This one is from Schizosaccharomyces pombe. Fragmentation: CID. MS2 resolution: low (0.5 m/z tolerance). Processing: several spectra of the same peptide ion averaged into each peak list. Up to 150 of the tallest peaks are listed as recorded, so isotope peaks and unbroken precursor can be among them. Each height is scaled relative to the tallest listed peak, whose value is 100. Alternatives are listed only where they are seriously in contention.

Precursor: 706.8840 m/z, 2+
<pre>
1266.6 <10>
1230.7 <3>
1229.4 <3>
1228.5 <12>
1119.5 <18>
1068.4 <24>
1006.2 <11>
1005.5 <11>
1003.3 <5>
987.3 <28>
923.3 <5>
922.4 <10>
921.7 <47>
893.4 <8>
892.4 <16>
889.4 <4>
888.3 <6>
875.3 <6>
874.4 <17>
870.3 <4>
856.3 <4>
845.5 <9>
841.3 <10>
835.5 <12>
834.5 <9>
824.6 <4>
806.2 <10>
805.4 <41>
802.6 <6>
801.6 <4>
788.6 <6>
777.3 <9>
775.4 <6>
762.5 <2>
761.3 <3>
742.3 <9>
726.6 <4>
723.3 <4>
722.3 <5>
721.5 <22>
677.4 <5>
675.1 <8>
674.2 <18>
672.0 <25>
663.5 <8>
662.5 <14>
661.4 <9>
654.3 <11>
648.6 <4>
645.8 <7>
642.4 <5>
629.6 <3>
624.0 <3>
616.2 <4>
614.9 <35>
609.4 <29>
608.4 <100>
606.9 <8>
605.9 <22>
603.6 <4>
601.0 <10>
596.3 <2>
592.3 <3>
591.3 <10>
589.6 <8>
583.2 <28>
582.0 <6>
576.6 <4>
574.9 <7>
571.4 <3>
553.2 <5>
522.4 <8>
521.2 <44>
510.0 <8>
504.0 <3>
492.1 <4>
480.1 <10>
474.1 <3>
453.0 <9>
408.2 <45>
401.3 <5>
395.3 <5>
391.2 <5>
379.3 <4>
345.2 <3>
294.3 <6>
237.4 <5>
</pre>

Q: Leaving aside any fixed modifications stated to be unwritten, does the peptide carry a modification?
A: Yes. Modification list: carbamidomethylation on C3.

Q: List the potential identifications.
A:
  ALC(+57.02)FSLISLNFK (very strong)

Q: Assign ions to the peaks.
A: y2 at 294.3 | b3 at 345.2 | y3-NH3 at 391.2 | y3 at 408.2 | b4-H2O at 474.1 | b4 at 492.1 | y4 at 521.2 | y5-NH3 at 591.3 | y5-NH3+i at 592.3 | y10-H2O^2 at 605.9 | y5 at 608.4 | y5+i at 609.4 | y10^2 at 614.9 | y11-H2O^2 at 662.5 | b6-H2O at 674.2 | b6-H2O+i at 675.1 | y6 at 721.5 | b7 at 805.4 | y7 at 834.5 | b8-H2O at 874.4 | b8-H2O+i at 875.3 | b8 at 892.4 | b8+i at 893.4 | y8 at 921.7 | b9 at 1005.5 | y9 at 1068.4 | b10 at 1119.5 | y10 at 1228.5 | y10+i at 1229.4 | b11 at 1266.6

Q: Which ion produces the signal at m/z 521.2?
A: Assignment for m/z 521.2: y4, i.e. the last 4 residues (LNFK), charge 1+.

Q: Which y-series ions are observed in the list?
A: y2, y3, y4, y5, y6, y7, y8, y9 and y10.

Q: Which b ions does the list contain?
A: b3, b4, b7, b8, b9, b10 and b11.